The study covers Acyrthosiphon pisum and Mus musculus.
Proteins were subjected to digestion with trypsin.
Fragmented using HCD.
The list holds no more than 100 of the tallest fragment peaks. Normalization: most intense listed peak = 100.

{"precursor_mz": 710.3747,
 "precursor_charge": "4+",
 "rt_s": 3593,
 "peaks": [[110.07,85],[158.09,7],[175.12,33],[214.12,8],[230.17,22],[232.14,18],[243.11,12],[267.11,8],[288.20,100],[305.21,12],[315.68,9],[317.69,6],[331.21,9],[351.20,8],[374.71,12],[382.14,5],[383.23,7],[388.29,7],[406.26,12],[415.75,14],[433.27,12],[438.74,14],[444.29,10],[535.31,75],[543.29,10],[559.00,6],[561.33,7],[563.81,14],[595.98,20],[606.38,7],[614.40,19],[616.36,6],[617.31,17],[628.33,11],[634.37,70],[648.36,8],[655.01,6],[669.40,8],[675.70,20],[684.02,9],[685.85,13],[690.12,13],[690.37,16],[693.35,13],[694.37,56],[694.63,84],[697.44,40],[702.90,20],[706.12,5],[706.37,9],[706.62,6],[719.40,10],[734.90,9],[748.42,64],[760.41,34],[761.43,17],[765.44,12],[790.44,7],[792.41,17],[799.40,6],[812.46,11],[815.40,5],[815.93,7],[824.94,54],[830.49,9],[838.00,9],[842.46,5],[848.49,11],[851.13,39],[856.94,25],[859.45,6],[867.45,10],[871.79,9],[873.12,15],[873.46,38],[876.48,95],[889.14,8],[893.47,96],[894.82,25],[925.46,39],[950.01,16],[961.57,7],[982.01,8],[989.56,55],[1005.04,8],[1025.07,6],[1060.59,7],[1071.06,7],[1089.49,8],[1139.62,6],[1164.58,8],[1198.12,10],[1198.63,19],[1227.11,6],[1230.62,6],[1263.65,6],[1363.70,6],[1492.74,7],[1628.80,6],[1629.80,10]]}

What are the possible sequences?
1) [TMTpro]-TEVNQIHEDC[Carbamidomethyl]K[TMTpro]DM[Oxidation]GLLVGR (prob. 99%)

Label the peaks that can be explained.
110.07 (Imm-H); 158.09 (y1-NH3); 175.12 (y1); 214.12 (internal VN); 232.14 (y2); 243.11 (internal NQ); 267.11 (internal HE); 305.21 (tag ion); 331.21 (y3); 382.14 (internal HED); 406.26 (b1); 444.29 (y4); 535.31 (b2); 563.81 (b7++); 606.38 (a3); 614.40 (y6); 616.36 (b3-H2O); 617.31 (y13+++); 628.33 (b8++); 634.37 (b3); 655.01 (b11+++); 685.85 (b9++); 693.35 (b12+++); 694.37 (precursor-CH4SO++++); 694.63 (precursor-CH4SO++++ 13C); 697.44 (y7-CH4SO); 702.90 (y10-CH4SO++); 706.12 (precursor-NH3++++); 734.90 (y10++); 748.42 (b4); 760.41 (y11-CH4SO++); 761.43 (y7); 792.41 (y11++); 812.46 (y8-CH4SO); 824.94 (y12-CH4SO++); 856.94 (y12++); 859.45 (b5-NH3); 876.48 (b5); 893.47 (y13-CH4SO++); 925.46 (y13++); 961.57 (a6); 982.01 (b11++); 989.56 (b6)
Probably co-isolated: [TMTpro]-QQSAAASTDSK[TMTpro]PIDASRLDLR (4+), giving 288.20 (y2); 561.33 (b2); 648.36 (b3); 719.40 (b4); 830.49 (y7); 1164.58 (b9)